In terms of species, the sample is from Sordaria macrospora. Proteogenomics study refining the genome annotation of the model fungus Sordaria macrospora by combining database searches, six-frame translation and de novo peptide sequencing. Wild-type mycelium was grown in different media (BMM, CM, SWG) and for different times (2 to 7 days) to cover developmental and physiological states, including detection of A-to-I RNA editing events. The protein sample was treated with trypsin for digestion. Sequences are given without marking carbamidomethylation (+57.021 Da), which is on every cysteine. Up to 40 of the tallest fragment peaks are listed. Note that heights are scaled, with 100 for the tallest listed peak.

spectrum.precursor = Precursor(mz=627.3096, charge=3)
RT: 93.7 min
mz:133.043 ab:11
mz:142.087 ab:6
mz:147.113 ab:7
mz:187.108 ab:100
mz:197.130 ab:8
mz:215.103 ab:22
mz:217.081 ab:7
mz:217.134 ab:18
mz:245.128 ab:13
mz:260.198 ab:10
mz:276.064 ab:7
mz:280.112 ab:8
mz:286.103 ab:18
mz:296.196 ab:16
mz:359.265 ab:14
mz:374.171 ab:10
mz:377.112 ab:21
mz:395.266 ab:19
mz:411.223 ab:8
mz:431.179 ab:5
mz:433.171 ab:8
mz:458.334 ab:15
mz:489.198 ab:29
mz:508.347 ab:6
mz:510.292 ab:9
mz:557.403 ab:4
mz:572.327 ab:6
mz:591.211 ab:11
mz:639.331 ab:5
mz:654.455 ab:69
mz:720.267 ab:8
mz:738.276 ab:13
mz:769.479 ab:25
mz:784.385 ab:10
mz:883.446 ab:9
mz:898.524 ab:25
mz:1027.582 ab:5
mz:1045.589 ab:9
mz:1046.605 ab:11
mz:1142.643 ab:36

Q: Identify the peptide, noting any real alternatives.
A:
1. DVTDCFPFEDPVVVIK - high, 99%

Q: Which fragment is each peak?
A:
133.043,imm(C(cam))
147.113,y1
187.108,a2
197.130,PV internal
215.103,b2
217.081,TD internal
217.134,FP-CO internal
245.128,FP internal
260.198,y2
276.064,DC internal
296.196,PVV internal
359.265,y3
374.171,PFE internal
377.112,TDC internal
395.266,PVVV internal
411.223,DPVV internal
431.179,b4
458.334,y4
489.198,PFED internal
508.347,PVVVI internal
557.403,y5
591.211,b5
654.455,y6
720.267,b6-H2O
738.276,b6
769.479,y7
898.524,y8
1027.582,y9-H2O
1045.589,y9
1142.643,y10